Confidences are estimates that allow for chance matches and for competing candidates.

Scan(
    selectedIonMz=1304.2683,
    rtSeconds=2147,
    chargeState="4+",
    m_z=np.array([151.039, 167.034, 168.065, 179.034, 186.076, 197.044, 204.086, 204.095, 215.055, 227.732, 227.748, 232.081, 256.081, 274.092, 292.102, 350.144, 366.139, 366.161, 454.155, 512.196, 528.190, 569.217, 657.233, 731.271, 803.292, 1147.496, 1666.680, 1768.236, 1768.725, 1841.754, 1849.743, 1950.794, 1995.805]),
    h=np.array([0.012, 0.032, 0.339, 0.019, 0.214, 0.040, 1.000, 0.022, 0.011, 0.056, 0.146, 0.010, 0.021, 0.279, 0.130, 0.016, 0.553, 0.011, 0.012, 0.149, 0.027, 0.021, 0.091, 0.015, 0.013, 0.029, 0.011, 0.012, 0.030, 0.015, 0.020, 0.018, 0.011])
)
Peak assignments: no ion series assigned
Potential peptides: unassigned

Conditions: The sample was digested using trypsin. Peptides were fragmented with HCD.